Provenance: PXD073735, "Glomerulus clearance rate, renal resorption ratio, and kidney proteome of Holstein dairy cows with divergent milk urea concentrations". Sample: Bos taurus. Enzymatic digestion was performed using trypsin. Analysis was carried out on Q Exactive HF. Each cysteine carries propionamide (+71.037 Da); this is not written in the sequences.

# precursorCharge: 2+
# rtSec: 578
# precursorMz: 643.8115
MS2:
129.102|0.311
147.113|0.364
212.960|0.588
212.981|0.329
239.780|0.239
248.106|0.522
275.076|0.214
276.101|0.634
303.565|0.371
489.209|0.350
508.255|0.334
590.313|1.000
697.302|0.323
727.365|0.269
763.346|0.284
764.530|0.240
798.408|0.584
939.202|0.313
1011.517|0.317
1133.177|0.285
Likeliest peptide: TCNVAHPASSTK
Estimated confidence: 90%
Calculated mass: 1285.6085 Da
Precursor error: -0.0 ppm
Bonds covered: 5 of 11
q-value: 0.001
Neutral mass: 1285.608 Da
Peptide ends: one end was not made by the enzyme
Fragment annotation: 147.113 (y1), 590.313 (y6), 727.365 (y7), 798.408 (y8), 1011.517 (y10), 276.101 (b2), 489.209 (b4), 697.302 (b6), 129.102 (y1-H2O), 248.106 (a2)